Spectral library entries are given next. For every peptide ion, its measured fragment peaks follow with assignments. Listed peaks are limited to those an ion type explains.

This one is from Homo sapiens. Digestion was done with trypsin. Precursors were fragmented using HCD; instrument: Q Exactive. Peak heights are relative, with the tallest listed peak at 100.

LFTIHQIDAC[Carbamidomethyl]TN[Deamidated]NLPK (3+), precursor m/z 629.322
[133.04, 18] <imm(C(cam))>
[147.11, 15] <y1>
[226.15, 11] <y2-H2O>
[233.16, 100] <a2>
[244.17, 79] <y2>
[261.16, 31] <b2>
[266.12, 13] <int HQ>
[352.20, 21] <int TIH>
[357.25, 10] <y3>
[471.29, 36] <y4>
[480.26, 16] <int TIHQ>
[494.23, 10] <int HQID>
[586.32, 31] <y5>
[687.37, 49] <y6>
[706.33, 37] <y12++>
[740.41, 17] <b6>
[813.40, 31] <y14++>
[847.40, 26] <y7>
[878.43, 9] <y15-NH3++>
[886.93, 19] <y15++>
[918.44, 21] <y8>
[968.52, 15] <b8>
[1033.46, 30] <y9>
[1039.56, 14] <b9>
[1146.55, 19] <y10>
[1274.61, 15] <y11>
Confidence in the match: 90%
Competing matches: LFTIHQIDAC[Carbamidomethyl]TNN[Deamidated]LPK (10%)

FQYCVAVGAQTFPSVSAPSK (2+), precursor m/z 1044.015
[276.13, 38] <b2>
[331.20, 27] <y3>
[402.24, 10] <y4>
[437.18, 11] <int YCVA>
[439.20, 9] <b3>
[489.27, 16] <y5>
[542.20, 11] <b4>
[641.27, 9] <b5>
[712.31, 23] <b6>
[772.42, 53] <y8>
[811.38, 15] <b7>
[919.49, 16] <y9>
[1020.54, 20] <y10>
[1131.58, 8] <y11-NH3>
[1148.60, 19] <y11>
[1219.64, 18] <y12>
[1276.66, 100] <y13>
[1375.72, 38] <y14>
[1446.76, 36] <y15>
[1545.82, 10] <y16>
[1648.84, 8] <y17>
[1811.91, 8] <y18>
Confidence in the match: 99%

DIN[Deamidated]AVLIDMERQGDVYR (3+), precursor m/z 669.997
[159.08, 3] <int N[Deamidated]A-CO>
[175.12, 3] <y1>
[187.07, 2] <int N[Deamidated]A>
[201.12, 64] <a2>
[229.12, 8] <b2>
[286.14, 4] <int N[Deamidated]AV>
[399.22, 2] <int IN[Deamidated]AV>
[415.18, 2] <b4>
[437.25, 9] <y3>
[447.23, 2] <y7++>
[514.25, 1] <b5>
[577.27, 10] <y9++>
[634.79, 5] <y10++>
[691.33, 11] <y11++>
[747.87, 26] <y12++>
[797.40, 29] <y13++>
[832.92, 10] <y14++>
[881.43, 2] <y15-H2O++>
[881.93, 6] <y15-NH3++>
[890.44, 100] <y15++>
[1251.54, 2] <y10-NH3>
[1364.62, 1] <y11-NH3>
Confidence in the match: 99%